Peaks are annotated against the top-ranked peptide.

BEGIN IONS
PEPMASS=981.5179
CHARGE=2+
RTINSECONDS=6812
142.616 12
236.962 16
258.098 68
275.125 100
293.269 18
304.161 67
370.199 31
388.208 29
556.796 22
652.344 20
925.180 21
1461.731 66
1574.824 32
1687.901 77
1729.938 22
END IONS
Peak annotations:
304.161: y2 +ER
1461.731: y13
1574.824: y14 +I
1687.901: y15 +L
275.125: b2 +HH
388.208: b3 +L
370.199: b3-H2O
Best hit: HHLIGLEAINQAFVDER
Assignment confidence: fairly confident
Formula: C87H136N26O26
Theoretical neutral mass: 1961.0119 Da
Precursor error: +4.8 ppm
Explained intensity: 67%
Bonds covered: 4 of 16
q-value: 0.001
Organism: Helicobacter pylori
Measured neutral mass: 1961.021 Da
Order not fixed by the main ion series: G5-D15, E16-R17

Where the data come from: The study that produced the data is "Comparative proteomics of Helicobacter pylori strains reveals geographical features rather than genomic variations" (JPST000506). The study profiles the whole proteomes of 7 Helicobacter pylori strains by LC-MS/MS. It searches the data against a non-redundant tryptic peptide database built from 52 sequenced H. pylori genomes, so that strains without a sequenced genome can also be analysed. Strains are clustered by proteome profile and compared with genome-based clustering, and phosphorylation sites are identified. The sample: organism: Helicobacter pylori. For digestion, trypsin was used.